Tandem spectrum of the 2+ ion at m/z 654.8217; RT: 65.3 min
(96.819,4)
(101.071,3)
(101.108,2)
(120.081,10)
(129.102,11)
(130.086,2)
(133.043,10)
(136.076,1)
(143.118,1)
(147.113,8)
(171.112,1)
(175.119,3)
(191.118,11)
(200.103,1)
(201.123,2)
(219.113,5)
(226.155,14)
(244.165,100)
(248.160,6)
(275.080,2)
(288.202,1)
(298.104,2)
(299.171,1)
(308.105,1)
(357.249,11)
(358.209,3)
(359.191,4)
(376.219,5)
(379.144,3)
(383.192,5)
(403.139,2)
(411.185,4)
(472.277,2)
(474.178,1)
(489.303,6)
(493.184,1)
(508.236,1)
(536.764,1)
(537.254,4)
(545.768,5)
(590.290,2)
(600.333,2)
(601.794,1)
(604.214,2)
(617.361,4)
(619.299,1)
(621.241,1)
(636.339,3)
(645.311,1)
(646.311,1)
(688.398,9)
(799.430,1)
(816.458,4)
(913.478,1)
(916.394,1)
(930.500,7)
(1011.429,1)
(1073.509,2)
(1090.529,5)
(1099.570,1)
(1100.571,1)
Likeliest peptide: AFC(+57.02)NQAQIQTK
Reliability: high
PTMs: carbamidomethylation on C3; Mass error: -0.3 ppm; Share of listed intensity explained: 47%; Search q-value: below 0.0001; Observed mass: 1307.629 Da; Residues the ladder does not order: none
Peak assignments: y1 at 147.113, y2 at 248.160, y3 at 376.219, y4 at 489.303, y5 at 617.361, y6 at 688.398, y7 at 816.458, y8 at 930.500, y9 at 1090.529, y9(2+) at 545.768, y10(2+) at 619.299, b2 at 219.113, b3 at 379.144, b4 at 493.184, b5 at 621.241, y1-H2O at 129.102, y1-NH3 at 130.086, y3-H2O at 358.209, y3-NH3 at 359.191, y4-NH3 at 472.277, y5-NH3 at 600.333, y7-NH3 at 799.430, y8-NH3 at 913.478, y9-NH3 at 1073.509, y9-H2O(2+) at 536.764, y9-NH3(2+) at 537.254, b5-NH3 at 604.214, b8-NH3 at 916.394, a2 at 191.118, prec-NH3(2+) at 646.311, int(C(+57.02)NQ) at 403.139, int(C(+57.02)NQA) at 474.178, imm Q at 101.071, imm K at 101.108, imm F at 120.081, imm C(cam) at 133.043

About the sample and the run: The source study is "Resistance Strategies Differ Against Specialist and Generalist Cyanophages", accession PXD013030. Conditions of this sample: organism: Synechococcus; treatment: cyanophage infection. The proteins underwent trypsin digestion. Instrument = Q Exactive; fragmentation = HCD.